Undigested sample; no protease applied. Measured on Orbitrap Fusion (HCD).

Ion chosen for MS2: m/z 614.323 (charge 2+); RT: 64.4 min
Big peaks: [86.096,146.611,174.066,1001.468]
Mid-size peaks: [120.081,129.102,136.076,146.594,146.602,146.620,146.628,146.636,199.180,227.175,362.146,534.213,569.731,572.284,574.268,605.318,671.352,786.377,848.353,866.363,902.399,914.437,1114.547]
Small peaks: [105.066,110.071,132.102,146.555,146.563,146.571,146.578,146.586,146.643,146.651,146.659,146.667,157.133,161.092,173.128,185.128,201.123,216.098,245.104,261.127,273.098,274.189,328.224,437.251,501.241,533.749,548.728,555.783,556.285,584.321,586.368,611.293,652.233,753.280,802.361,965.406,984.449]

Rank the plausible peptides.
ILSQDSFYRV (firm, 99%)

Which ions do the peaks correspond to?
86.096: immonium L/I; 120.081: immonium F; 136.076: immonium Y; 199.180: a2; 227.175: b2; 274.189: y2; 437.251: y3; 501.241: y8^2; 555.783: b9^2; 584.321: y4; 605.318: parent-H2O^2; 671.352: y5; 786.377: y6; 914.437: y7; 984.449: y8-NH3; 1001.468: y8; 1114.547: y9

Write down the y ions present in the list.
y2, y3, y4, y5, y6, y7, y8 and y9.

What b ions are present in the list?
b2 and b9.